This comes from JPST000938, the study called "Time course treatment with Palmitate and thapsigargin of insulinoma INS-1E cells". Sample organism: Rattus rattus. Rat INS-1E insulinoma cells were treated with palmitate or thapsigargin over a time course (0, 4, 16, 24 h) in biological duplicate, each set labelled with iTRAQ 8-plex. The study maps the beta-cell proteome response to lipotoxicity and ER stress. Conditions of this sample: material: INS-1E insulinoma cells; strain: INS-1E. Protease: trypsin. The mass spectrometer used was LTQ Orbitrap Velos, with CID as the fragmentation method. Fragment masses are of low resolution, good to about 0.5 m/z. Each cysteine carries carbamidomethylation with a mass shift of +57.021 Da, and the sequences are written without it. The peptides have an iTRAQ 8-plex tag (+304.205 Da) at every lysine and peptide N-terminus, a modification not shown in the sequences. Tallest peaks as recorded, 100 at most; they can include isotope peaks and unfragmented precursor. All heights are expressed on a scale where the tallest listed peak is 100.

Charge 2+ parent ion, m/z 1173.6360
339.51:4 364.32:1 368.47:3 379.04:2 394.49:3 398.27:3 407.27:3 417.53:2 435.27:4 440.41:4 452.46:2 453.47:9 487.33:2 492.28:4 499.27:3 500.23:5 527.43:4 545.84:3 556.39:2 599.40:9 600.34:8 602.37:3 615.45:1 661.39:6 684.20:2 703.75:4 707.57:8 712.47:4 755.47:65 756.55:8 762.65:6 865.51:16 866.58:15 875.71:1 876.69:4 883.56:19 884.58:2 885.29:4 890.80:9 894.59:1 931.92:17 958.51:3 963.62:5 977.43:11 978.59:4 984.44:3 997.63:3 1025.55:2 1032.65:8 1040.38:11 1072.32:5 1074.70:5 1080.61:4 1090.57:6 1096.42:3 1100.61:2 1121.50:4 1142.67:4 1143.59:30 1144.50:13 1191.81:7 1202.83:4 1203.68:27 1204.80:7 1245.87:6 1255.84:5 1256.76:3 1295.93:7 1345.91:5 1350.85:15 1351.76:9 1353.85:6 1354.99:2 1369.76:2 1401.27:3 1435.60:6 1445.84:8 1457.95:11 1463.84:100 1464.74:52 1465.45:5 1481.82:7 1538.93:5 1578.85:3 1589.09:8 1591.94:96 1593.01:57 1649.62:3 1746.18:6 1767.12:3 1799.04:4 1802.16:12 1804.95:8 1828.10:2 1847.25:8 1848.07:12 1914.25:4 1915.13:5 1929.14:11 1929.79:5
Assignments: y6 = 755.47, y7 = 883.56, y9 = 1143.59, y11 = 1369.76, y15 = 1799.04, y16 = 1914.25, b3 = 661.39, b4 = 762.65, b5 = 890.80, b6 = 977.43, b7 = 1090.57, b8 = 1203.68, b9 = 1350.85, b10 = 1463.84, b11 = 1591.94, b13 = 1802.16, y4-H2O = 527.43, y7-H2O = 865.51, b10-H2O = 1445.84, y6 iso1 = 756.55, y7 iso1 = 884.58, y9 iso1 = 1144.50, b8 iso1 = 1204.80, b9 iso1 = 1351.76, b10 iso1 = 1464.74, b11 iso1 = 1593.01
Interpretation: QDLTQSLIM[+15.9949]IQPILYSY, probability 0.98
Modifications: oxidation on M9; Chemical formula: C100[13C]7H172N23[15N]O32S; Theoretical neutral mass: 2345.2495 Da; Matched intensity: 62%; Backbone bonds with an ion: 12 of 16; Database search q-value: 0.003; Source protein: Protein transport protein SEC23 (Sec23b, A0A8I5ZKS5); Position in protein: 612-628; Measured neutral mass: 2345.257 Da; Peptide ends: one end was not made by the enzyme; Residues whose order the peaks leave open: P12-I13, L14-Y17